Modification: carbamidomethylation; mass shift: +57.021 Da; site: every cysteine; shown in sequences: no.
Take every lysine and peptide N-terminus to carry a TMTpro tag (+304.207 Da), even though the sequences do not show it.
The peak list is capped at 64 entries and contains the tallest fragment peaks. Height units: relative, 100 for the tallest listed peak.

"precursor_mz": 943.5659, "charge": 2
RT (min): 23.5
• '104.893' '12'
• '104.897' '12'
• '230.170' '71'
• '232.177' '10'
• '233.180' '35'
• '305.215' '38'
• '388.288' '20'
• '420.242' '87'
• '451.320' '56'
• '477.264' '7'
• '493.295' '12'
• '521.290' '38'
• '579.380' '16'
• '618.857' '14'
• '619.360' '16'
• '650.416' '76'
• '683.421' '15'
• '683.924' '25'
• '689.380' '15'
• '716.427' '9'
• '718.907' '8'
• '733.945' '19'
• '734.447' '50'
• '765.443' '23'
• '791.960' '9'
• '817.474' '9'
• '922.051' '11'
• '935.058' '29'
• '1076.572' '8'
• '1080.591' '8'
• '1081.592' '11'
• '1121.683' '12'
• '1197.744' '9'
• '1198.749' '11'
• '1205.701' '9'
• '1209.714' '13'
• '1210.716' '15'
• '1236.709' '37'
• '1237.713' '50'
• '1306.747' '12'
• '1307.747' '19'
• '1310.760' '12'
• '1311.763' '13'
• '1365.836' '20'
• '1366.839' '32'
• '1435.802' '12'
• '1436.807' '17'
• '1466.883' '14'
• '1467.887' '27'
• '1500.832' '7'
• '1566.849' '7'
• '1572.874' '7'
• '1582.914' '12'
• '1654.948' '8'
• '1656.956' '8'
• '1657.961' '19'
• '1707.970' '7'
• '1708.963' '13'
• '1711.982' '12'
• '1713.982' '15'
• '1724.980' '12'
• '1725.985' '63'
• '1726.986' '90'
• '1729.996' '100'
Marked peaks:
  451.320 y(1) +K
  579.380 y(2) +Q
  650.416 y(3) +A
  765.443 y(4) +N(+0.98)
  1197.744 y(5) +K
  1365.836 y(7) +PA
  683.421 y(7)++
  1466.883 y(8) +T
  733.945 y(8)++
  420.242 b(1) +D
  521.290 b(2) +T
  689.380 b(4) +PA
  1121.683 b(5) +K
  1236.709 b(6) +N(+0.98)
  618.857 b(6)++
  1307.747 b(7) +A
  1435.802 b(8) +Q
  493.295 a(2)
  935.058 prec-NH3++
  716.427 int(PAKN(+0.98))
  305.215 intact tag
  619.360 b(6)++ M+1
  1198.749 y(5) M+1
  1237.713 b(6) M+1
  1366.839 y(7) M+1
  1436.807 b(8) M+1
Rank 1: DTPAKN(+0.98)AQK
Confidence in the match: confident
Not ruled out: none found
PTMs: deamidation on N6
Molecular formula: C64[13C]21H143N15[15N]6O25
Calculated monoisotopic mass: 1885.1091 Da
Share of listed intensity explained: 47%
Cleavages seen: 7 of 8
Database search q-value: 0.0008
Residues the ladder does not order: P3-A4

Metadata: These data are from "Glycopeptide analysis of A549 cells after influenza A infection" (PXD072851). Host proteins cross-linked to influenza A haemagglutinin were knocked down by siRNA in A549 cells, and the effect on the host proteome and on haemagglutinin glycosylation after infection was measured. Full proteome and glycopeptide-enriched samples were TMT-labelled, pooled and pre-fractionated before LC-MS/MS; these runs are full-proteome fractions of one TMT set. Sample conditions: organism: Homo sapiens; influenza A virus; strain: A549; material: cells; fraction: F13. Digested with trypsin. The experiment used HCD for fragmentation.